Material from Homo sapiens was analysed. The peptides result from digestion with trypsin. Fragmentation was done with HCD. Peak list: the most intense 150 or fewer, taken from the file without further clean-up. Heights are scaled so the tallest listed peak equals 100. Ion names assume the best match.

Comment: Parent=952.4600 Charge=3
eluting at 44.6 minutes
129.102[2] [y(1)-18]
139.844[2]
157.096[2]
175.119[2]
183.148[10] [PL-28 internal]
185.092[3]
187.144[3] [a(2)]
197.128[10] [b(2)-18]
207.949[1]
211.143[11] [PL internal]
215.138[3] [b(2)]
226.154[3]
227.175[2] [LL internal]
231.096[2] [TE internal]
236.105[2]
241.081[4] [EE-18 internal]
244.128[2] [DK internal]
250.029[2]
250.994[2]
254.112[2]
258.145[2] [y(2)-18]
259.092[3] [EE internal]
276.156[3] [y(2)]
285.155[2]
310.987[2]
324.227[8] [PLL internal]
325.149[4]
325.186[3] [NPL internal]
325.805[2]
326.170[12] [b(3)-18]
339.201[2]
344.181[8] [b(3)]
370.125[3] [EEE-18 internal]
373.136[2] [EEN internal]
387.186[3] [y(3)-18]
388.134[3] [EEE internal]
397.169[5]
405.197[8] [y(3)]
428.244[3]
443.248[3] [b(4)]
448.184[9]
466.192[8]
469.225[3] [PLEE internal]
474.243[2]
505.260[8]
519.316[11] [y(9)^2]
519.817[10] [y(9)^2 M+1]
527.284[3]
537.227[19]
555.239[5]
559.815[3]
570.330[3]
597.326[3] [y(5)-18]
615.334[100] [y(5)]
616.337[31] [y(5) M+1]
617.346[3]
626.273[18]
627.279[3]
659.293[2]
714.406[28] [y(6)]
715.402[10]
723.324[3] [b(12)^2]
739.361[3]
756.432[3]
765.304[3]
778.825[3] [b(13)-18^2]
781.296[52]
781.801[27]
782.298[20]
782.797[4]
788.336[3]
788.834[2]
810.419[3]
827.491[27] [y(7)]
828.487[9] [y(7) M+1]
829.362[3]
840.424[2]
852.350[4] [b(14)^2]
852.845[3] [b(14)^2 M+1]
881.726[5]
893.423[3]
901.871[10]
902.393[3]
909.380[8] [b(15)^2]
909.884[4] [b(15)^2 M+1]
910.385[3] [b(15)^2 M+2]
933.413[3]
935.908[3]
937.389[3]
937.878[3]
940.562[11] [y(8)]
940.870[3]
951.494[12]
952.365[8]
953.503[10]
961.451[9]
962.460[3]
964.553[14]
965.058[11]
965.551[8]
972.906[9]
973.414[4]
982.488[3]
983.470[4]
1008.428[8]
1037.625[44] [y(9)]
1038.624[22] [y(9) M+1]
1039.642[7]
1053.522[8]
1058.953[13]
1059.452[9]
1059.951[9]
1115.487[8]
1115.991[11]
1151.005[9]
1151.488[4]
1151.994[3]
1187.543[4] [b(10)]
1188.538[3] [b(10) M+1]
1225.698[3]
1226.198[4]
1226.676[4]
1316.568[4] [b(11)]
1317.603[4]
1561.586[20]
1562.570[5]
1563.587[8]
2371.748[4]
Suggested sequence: LTEVQDDKEEEEEENPLLVPLEEK via the M+1 peak
How sure: fairly high
Matched intensity: 46%; Organism: Homo sapiens; Stretches of unproven order: L1-T2, Q5-E10, P20-L21, E23-K24